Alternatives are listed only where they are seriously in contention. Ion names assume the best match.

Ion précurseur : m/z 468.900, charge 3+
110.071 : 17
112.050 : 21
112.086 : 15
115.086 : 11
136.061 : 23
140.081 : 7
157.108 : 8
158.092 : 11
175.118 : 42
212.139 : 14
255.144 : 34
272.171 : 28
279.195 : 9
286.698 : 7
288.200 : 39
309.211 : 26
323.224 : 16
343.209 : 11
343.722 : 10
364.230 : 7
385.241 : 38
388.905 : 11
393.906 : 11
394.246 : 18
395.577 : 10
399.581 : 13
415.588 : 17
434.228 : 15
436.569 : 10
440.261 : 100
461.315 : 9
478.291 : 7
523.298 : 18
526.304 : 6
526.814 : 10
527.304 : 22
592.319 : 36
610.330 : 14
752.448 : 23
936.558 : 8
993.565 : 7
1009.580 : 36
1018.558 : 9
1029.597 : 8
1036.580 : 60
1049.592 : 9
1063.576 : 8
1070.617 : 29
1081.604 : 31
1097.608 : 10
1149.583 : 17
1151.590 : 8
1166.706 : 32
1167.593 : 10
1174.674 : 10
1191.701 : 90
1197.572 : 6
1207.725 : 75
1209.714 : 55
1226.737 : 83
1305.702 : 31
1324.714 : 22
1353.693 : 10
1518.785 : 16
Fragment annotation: y1 +R (175.118), y2 +P (272.171), y3 +A (343.209), y4 +P (440.261), b1 +[TMTpro]-R (461.315), b2++ +R (309.211), y1-H2O (157.108), y1-NH3 (158.092), y2-NH3 (255.144), y5-H3PO4 (523.298), b3-H3PO4++ (343.722), b4-H3PO4++ (434.228), immonium R-NH3 (112.086)
Ranked matches: {"[TMTpro]-RRS[Phospho]T[Phospho]PAPR": "99%"}
Calculated monoisotopic mass: 1403.6761 Da | Explained intensity: 23% | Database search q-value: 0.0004 | Protein match: E3 ubiquitin-protein ligase UBR5 (Ubr5, Q80TP3) | Location: 628-635 | Taxon: Mus musculus | Neutral mass: 1403.678 Da | Stretches of unproven order: S3-T4

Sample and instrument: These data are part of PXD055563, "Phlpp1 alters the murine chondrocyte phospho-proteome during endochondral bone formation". This sample is of Mus musculus origin. Sample details: material: chondrocytes; extract: phosphopeptide enriched (Fe-NTA); fraction: 08. The enzyme used for digestion was trypsin. Data were collected on Orbitrap Fusion Lumos.